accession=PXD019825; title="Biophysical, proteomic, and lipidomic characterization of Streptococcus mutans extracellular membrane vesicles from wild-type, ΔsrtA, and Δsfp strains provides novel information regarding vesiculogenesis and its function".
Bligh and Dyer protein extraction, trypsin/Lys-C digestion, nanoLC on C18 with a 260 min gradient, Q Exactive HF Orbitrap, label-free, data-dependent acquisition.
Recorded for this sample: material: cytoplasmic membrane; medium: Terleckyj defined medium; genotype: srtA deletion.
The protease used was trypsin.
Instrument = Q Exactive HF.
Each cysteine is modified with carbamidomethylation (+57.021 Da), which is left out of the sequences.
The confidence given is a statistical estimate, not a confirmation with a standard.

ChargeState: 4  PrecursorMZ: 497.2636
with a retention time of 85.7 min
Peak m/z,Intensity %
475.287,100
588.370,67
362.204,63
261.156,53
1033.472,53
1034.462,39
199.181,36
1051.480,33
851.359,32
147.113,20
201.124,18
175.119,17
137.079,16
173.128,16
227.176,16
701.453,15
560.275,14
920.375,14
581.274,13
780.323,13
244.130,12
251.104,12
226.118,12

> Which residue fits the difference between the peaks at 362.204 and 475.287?
The peaks are 113.083 apart, matching leucine or isoleucine (L/I) with residue mass 113.084.

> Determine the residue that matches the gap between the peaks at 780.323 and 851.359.
The gap equals 71.036 and corresponds to alanine (A), which has a residue mass of 71.037.

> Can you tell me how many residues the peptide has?
It contains 17 residues.

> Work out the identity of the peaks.
* 475.287 = y4
* 588.370 = y5
* 362.204 = y3
* 261.156 = y2
* 1033.472 = b9-18
* 1034.462 = b9-17
* 199.181 = int(LL-28)
* 1051.480 = b9
* 851.359 = b7
* 147.113 = y1
* 201.124 = int(LS)
* 173.128 = int(LS-28)
* 227.176 = int(LL)
* 701.453 = y6
* 780.323 = b6
* 244.130 = y2-17
* 251.104 = int(SY)

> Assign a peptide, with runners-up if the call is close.
YTHYNTALSYALLLTNK
Certainty: 99%

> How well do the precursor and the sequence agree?
That is an error of -0.3 ppm, since the calculated m/z is 497.2637.

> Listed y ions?
y1, y2, y3, y4, y5 and y6.